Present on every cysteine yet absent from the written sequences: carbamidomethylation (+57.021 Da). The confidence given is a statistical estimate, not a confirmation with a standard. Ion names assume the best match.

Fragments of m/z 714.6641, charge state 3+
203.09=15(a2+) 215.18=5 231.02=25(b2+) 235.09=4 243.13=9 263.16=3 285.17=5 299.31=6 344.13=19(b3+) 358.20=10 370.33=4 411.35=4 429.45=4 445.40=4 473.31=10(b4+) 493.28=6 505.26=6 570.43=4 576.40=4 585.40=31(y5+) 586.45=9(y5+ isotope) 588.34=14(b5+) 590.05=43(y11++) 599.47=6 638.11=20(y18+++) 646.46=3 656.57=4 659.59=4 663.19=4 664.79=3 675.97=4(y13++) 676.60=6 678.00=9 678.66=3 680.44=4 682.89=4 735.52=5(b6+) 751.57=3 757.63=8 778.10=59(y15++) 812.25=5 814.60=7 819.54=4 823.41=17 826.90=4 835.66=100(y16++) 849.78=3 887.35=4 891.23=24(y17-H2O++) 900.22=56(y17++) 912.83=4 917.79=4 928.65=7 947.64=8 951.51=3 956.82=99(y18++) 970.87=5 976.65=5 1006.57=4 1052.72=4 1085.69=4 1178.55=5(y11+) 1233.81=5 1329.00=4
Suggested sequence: MVLEN[Deamidated]FGGDGHARGDSVSHR, confident
Chemical formula: C88H136N30O31S
Precursor error: -0.2 ppm
Share of listed intensity explained: 69%
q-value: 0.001
Order not fixed by the main ion series: M1-V2, G8-D9, G10-D15, S16-R20

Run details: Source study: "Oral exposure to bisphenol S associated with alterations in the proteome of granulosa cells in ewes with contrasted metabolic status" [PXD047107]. This sample is of Ovis aries origin. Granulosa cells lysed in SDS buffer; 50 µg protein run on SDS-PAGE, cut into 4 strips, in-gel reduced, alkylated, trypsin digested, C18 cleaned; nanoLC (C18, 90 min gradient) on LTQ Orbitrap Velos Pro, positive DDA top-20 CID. Conditions of this sample: strain: Ile-de-France; material: granulosa cells from preovulatory follicles; fraction: gel band 2. Enzyme used for proteolysis: trypsin. MS instrument: LTQ Orbitrap Velos. Low-resolution MS/MS; allow 0.5 m/z on fragment masses.